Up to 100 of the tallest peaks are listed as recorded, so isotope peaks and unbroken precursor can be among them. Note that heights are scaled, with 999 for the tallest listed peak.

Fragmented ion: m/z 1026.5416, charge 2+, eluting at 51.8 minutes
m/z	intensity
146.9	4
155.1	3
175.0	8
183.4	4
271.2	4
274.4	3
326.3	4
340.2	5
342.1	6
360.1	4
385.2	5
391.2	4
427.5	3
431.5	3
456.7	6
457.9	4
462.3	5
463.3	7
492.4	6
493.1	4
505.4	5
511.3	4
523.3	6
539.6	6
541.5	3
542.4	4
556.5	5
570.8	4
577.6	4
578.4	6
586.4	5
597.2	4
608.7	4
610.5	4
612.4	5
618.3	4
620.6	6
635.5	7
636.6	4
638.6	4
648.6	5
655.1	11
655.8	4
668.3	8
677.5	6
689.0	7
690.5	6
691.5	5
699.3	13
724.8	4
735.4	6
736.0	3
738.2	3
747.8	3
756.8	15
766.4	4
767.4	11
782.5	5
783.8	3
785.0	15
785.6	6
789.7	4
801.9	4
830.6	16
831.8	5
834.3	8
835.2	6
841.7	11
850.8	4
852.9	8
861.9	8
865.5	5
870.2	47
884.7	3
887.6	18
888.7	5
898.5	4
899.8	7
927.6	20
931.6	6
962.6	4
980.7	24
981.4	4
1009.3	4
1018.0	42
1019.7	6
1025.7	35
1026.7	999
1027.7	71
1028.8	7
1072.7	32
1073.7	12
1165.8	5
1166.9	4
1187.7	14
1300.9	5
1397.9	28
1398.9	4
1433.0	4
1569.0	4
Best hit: VVDGLGNPIDGKGPIQSTER 0.99
Monoisotopic mass: 2051.0647 Da | Bond coverage: 13 of 19 | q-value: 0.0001 | Protein's organism: Methylorubrum extorquens | Precursor neutral mass: 2051.069 Da | Order taken from the database: G11-K12, P14-I15, S17-R20
Peak labels: 492.4 is y4 | 830.6 is y7 | 887.6 is y8 | 1072.7 is y10 | 1187.7 is y11 | 1300.9 is y12 | 1397.9 is y13 | 756.8 is y14 2+ | 1569.0 is y15 | 785.0 is y15 2+ | 841.7 is y16 2+ | 870.2 is y17 2+ | 927.6 is y18 2+ | 541.5 is b6 | 865.5 is b9 | 980.7 is b10 | 1165.8 is b12 | 1433.0 is b15 | 962.6 is b10-H2O | 1019.7 is b11-H2O | 1018.0 is p-H2O 2+ | 831.8 is y7 iso1 | 888.7 is y8 iso1 | 1073.7 is y10 iso1 | 1166.9 is b12 iso1 | 1398.9 is y13 iso1

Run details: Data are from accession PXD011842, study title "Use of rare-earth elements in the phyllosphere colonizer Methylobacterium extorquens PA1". Sampled organism(s): Methylorubrum extorquens PA1. The proteins had been digested by trypsin. Instrument: Orbitrap Fusion (fragmentation by HCD). MS2 resolution: low (0.5 m/z tolerance).